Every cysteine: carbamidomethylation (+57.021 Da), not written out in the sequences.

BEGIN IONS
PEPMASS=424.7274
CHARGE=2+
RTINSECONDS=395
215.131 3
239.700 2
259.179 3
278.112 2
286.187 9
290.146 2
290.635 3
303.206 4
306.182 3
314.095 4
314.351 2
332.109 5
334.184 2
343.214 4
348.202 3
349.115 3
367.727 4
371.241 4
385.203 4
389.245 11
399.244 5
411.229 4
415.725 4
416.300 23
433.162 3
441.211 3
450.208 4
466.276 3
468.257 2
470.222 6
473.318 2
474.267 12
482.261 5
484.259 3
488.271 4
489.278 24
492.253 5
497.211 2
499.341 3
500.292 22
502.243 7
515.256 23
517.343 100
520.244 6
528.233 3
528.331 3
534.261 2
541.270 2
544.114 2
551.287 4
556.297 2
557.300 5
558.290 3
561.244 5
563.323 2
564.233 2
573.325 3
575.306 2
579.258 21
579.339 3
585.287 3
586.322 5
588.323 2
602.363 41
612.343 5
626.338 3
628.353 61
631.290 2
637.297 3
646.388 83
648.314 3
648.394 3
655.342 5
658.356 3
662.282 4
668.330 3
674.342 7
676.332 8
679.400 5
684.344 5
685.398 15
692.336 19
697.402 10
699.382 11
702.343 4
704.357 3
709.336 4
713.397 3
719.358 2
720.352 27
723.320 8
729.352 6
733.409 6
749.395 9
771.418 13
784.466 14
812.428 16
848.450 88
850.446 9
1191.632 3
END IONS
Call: [Formyl]-SSETLRK (80%); S[Formyl]SETLRK (5%)
Protein match: 2',3'-cyclic-nucleotide 3'-phosphodiesterase (Cnp, P16330); Taxon: Mus musculus; Precursor neutral mass: 847.440 Da
Matched peaks (first sequence): 416.300 -> y(3), 517.343 -> y(4), 259.179 -> y(4)²⁺, 646.388 -> y(5), 733.409 -> y(6), 332.109 -> b(3), 433.162 -> b(4), 702.343 -> b(6), 286.187 -> y(2)-NH3, 499.341 -> y(4)-H2O, 314.095 -> b(3)-H2O, 528.233 -> b(5)-H2O, 684.344 -> b(6)-H2O, 415.725 -> prec-H2O²⁺, 848.450 -> prec, 371.241 -> internal-TLR

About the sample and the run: This sample is of Mus musculus origin. Sample details: extract: BONCAT-labelled protein enrichment (DBCO beads). Digestion enzyme: trypsin. Mass spectrometer used: timsTOF Pro.